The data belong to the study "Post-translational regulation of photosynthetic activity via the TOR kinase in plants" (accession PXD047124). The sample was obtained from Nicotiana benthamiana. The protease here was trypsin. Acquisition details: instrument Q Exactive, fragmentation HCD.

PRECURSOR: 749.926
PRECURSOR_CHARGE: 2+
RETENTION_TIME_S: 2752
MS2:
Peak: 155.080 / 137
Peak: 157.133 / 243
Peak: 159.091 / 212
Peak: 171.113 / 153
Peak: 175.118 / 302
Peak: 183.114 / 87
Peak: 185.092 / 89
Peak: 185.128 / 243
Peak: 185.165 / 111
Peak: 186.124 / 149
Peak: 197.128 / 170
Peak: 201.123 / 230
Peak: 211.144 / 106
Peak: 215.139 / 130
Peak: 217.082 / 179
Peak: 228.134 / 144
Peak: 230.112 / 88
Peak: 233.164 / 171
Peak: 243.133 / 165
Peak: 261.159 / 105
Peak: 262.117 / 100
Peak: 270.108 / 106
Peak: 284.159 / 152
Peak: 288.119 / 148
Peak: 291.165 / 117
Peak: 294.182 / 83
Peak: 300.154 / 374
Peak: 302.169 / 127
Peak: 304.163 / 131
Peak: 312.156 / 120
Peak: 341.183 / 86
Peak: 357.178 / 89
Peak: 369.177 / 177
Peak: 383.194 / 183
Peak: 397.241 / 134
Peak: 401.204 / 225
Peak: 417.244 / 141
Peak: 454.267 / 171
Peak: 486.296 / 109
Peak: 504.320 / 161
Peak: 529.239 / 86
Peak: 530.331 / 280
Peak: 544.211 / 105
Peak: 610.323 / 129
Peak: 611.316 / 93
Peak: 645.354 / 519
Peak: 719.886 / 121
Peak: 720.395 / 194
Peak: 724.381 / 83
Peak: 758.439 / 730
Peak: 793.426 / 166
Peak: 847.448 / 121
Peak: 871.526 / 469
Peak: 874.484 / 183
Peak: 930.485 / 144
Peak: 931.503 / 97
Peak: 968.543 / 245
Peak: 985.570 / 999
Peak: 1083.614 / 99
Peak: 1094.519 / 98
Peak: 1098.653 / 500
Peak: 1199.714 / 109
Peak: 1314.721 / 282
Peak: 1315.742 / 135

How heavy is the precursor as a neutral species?
The neutral mass is 1497.837 Da, from (m/z − 1.00728) × 2.

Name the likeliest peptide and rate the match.
LADTLNLIDIIER
Est. probability: 0.99
Other candidates: none close

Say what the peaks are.
m/z 175.12: y(1)
m/z 304.16: y(2)
m/z 417.24: y(3)
m/z 530.33: y(4)
m/z 645.35: y(5)
m/z 758.44: y(6)
m/z 871.53: y(7)
m/z 985.57: y(8)
m/z 1098.65: y(9)
m/z 1199.71: y(10)
m/z 1314.72: y(11)
m/z 185.13: b(2)
m/z 300.15: b(3)
m/z 401.20: b(4)
m/z 968.54: y(8)-NH3
m/z 383.19: b(4)-H2O
m/z 610.32: b(6)-H2O
m/z 724.38: b(7)-NH3
m/z 157.13: a(2)
m/z 197.13: internal TL-H2O
m/z 215.14: internal TL
m/z 217.08: internal DT
m/z 228.13: internal LN
m/z 243.13: internal IE
m/z 270.11: internal ADT-H2O
m/z 288.12: internal ADT